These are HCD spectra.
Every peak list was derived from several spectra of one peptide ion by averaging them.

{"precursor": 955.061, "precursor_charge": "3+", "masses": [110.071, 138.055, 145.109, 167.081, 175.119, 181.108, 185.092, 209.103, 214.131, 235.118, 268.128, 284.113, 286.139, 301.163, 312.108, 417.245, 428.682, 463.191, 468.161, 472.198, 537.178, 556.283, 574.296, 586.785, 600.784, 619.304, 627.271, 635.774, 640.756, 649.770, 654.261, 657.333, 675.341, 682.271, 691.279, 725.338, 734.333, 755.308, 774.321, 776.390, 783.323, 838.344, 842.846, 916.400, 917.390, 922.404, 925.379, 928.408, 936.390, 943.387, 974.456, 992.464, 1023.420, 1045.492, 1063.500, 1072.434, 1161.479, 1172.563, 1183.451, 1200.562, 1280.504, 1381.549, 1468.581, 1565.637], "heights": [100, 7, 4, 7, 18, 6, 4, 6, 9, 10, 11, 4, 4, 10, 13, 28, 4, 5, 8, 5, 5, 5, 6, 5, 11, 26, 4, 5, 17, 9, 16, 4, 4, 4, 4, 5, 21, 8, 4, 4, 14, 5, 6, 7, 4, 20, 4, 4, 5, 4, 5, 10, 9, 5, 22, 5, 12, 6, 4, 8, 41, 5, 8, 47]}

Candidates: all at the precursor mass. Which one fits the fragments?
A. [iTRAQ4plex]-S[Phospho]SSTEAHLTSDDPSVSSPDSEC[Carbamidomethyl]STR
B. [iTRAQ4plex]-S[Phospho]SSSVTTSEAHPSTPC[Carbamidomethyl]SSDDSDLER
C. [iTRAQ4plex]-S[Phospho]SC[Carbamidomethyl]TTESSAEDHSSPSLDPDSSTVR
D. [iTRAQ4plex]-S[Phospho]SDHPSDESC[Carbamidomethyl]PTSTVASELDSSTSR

Choice B, [iTRAQ4plex]-S[Phospho]SSSVTTSEAHPSTPC[Carbamidomethyl]SSDDSDLER. Matched b and y ion counts: 2 for A, 17 for B, 2 for C and 2 for D.

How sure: fairly confident
Identified fragments: 110.07 (immonium H), 1565.64 (y14), 1280.50 (y11), 417.25 (y3), 619.30 (y5), 1063.50 (b10-H3PO4), 734.33 (y6), 922.40 (precursor-H3PO4+++), 175.12 (y1), 640.76 (y11++), 654.26 (b5-H2O), 783.32 (y14++), 312.11 (b1), 1161.48 (b10), 600.78 (b11-H3PO4++), 268.13 (internal PST-H2O), 301.16 (b2-H3PO4), 992.46 (b9-H3PO4), 235.12 (internal HP), 1023.42 (y9), 649.77 (b11++), 468.16 (b3-H2O), 755.31 (b6-H2O), 1200.56 (b11-H3PO4), 1468.58 (y13), 167.08 (internal PS-H2O), 181.11 (internal AH-CO), 209.10 (internal AH), 842.85 (y15-H2O++), 574.30 (b5-H3PO4), 1381.55 (y12), 936.39 (y8), 1072.43 (b9-H2O), 682.27 (y12-H2O++), 691.28 (y12++), 774.32 (y14-H2O++), 943.39 (b8-H2O), 675.34 (b6-H3PO4), 185.09 (internal PS), 1183.45 (y10), 284.11 (a1), 145.11 (intact tag), 776.39 (b7-H3PO4), 286.14 (internal PST)